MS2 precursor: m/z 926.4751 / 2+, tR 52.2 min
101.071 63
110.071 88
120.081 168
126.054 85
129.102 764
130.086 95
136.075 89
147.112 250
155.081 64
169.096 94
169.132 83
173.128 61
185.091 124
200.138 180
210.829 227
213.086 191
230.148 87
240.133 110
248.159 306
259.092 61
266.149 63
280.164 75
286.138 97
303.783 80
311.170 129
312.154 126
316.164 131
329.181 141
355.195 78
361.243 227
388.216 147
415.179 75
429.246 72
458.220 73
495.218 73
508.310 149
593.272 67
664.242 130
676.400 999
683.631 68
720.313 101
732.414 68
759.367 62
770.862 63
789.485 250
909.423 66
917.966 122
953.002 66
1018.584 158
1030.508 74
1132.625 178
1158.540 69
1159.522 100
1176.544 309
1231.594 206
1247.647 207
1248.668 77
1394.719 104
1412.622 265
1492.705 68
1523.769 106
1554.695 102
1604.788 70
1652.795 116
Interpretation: AKEEFDNTQLPAFLTK (99%)
PTMs: none | Monoisotopic mass: 1850.9414 Da | Precursor mass error: -3.1 ppm | Explained intensity: 65%
Peaks accounted for: [(101.071, "Q immonium"), (120.081, "F immonium"), (129.102, "y1-H2O"), (130.086, "y1-NH3"), (147.112, "y1"), (169.096, "int PA"), (200.138, "b2"), (230.148, "y2-H2O"), (248.159, "y2"), (259.092, "int EE"), (311.170, "b3-H2O"), (312.154, "b3-NH3"), (316.164, "int PAF"), (329.181, "b3"), (361.243, "y3"), (429.246, "int LPAF"), (458.220, "b4"), (508.310, "y4"), (676.400, "y6"), (720.313, "b6"), (789.485, "y7"), (917.966, "precursor-NH3++"), (1018.584, "y9"), (1132.625, "y10"), (1158.540, "b10-H2O"), (1159.522, "b10-NH3"), (1176.544, "b10"), (1247.647, "y11"), (1394.719, "y12"), (1523.769, "y13"), (1604.788, "b14"), (1652.795, "y14")]

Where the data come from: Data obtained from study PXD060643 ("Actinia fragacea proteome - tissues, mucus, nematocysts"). The sample originates from Actinia fragacea. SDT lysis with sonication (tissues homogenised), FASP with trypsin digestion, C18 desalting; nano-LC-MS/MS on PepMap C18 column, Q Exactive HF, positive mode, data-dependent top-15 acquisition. Experimental condition: extract: SDT buffer protein extract, trypsin digest. Protein cleavage by trypsin. Measured on Q Exactive HF (HCD).